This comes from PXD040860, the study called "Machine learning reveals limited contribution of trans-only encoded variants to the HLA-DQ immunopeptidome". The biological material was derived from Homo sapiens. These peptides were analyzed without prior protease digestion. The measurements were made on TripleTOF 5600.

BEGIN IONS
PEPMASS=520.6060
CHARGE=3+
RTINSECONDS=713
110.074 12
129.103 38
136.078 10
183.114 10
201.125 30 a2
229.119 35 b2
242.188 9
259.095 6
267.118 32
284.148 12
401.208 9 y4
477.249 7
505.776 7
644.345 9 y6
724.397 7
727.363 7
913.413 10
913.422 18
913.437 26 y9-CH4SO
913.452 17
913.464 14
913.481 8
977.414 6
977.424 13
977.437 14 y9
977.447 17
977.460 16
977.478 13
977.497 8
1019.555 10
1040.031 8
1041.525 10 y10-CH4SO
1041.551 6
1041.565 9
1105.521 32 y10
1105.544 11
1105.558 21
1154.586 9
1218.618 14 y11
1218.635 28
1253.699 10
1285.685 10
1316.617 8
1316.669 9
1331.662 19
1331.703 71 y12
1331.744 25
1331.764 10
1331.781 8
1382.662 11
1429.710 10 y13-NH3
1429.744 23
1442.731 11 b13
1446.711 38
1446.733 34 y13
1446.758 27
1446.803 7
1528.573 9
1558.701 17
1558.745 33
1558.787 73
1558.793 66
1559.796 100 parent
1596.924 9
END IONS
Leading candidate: LDIIKGEM[+15.9949]SRPGEV
Confidence in the match: near certain
Modified residues: oxidation on M8
Formula: C66H114N18O23S
Matched intensity: 33%
Backbone bonds with an ion: 8 of 13
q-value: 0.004
Protein: Prosaposin (PSAP, P07602)
Protein positions: 118-131
Measured neutral mass: 1558.796 Da
Residues whose order the peaks leave open: G6-M8, S9-R10, P11-E13